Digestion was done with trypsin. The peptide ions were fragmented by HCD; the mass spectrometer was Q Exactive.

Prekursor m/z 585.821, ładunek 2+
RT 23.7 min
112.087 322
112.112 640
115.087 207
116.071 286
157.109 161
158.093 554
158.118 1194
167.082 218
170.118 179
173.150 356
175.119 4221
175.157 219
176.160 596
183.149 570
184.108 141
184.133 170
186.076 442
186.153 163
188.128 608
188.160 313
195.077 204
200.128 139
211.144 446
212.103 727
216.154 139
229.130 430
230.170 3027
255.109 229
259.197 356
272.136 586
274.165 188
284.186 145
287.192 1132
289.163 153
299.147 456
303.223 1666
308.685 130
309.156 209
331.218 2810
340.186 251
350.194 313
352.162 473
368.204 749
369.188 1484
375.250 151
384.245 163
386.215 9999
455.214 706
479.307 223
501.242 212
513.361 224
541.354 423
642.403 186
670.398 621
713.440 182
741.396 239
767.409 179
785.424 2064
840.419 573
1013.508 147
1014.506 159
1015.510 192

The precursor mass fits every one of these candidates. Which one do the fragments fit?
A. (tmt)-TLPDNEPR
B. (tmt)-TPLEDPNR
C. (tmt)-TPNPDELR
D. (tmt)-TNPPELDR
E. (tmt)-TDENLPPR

B; (tmt)-TPLEDPNR. For the b and y ions, the match counts are 4 for A, 9 for B, 3 for C, 3 for D and 3 for E.

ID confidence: 99%
Peak assignments: 175.119: y1, 289.163: y2, 386.215: y3, 501.242: y4, 840.419: y7, 331.218: b1, 541.354: b3, 670.398: b4, 785.424: b5, 157.109: y1-18, 158.093: y1-17, 272.136: y2-17, 368.204: y3-18, 369.188: y3-17, 767.409: b5-18, 303.223: a1, 513.361: a3, 642.403: a4, 183.149: int(PL-28), 184.108: int(PN-28), 211.144: int(PL), 212.103: int(PN), 340.186: int(PLE), 455.214: int(PLED), 112.087: imm R-17, 230.170: intact tag